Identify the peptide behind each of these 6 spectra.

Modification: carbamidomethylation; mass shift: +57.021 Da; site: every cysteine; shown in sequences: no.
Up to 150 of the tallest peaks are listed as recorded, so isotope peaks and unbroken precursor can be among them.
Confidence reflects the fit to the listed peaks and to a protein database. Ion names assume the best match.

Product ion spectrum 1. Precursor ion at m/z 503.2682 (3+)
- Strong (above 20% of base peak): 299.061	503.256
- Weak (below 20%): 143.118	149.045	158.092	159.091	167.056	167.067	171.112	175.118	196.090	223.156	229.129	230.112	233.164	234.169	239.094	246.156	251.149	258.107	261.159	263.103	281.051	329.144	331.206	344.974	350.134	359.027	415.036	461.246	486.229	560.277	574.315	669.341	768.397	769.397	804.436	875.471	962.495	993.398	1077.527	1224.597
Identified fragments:
804.436	y7
143.118	a2
1077.527	y10
1224.597	y11
171.112	b2
962.495	y9
875.471	y8
669.341	y12 2+
350.134	int. FDS
Possible peptides: {"GIIFDSAPSRPYGK": "90%"}

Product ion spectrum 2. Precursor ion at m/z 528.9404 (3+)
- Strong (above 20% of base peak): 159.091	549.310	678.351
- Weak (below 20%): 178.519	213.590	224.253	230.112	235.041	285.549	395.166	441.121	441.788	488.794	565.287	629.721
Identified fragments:
159.091	imm W
678.351	y5
549.310	y4
565.287	b5
Possible peptides: {"WHGALVGWEQVFR": "90%"}

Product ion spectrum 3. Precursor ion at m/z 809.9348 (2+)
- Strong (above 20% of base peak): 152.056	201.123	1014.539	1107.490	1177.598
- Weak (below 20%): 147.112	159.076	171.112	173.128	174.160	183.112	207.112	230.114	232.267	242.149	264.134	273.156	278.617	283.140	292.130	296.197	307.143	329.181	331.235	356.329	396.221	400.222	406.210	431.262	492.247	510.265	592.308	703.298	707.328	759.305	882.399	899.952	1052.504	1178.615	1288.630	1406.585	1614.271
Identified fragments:
1014.539	y9
1177.598	y10
201.123	b2
242.149	int. LQ
307.143	y2
329.181	int. SLQ
296.197	b3-H2O
283.140	int. PNA
173.128	a2
1288.630	y11-NH3
406.210	y3
264.134	int. QY-CO
510.265	int. PNANL
292.130	int. QY
183.112	b2-H2O
147.112	y1
Possible peptides: {"ISLQYPNANLVVCK": "90%"}

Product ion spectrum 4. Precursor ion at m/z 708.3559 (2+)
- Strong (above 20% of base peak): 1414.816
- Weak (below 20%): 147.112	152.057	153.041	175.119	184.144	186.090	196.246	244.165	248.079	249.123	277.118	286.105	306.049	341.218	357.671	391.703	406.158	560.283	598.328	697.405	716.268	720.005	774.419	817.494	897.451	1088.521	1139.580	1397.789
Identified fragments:
341.218	y3
277.118	b2
249.123	a2
406.158	b3
897.451	y8
147.112	y1
1139.580	y10
244.165	y2
Possible peptides: {"FEELENALEPPK": "90%"}

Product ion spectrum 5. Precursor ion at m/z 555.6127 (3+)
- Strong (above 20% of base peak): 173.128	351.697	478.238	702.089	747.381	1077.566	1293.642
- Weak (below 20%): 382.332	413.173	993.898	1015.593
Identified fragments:
1293.642	y10
1077.566	y8
747.381	y12 2+
351.697	y5 2+
Possible peptides: {"GNTVTDFLDIERER": "90%"}

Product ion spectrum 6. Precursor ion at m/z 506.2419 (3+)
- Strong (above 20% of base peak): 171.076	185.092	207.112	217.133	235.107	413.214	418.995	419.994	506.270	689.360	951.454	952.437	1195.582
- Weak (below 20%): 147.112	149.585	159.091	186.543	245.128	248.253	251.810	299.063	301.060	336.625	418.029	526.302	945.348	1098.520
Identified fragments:
207.112	y3 2+
1195.582	y9
217.133	int. PF-CO
235.107	b2
413.214	y3
185.092	int. SP
951.454	y7
689.360	y5
1098.520	y8
526.302	y4
245.128	int. PF
147.112	y1
Possible peptides: {"YASPFDFYLHEK": "99%"}

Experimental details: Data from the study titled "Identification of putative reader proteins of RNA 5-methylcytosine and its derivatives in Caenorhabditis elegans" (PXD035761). Source organism: Caenorhabditis elegans. Proteolytic enzyme: trypsin. Instrument for these spectra: Q Exactive. Fragment m/z values are singly charged equivalents where a charge could be assigned, and as recorded otherwise.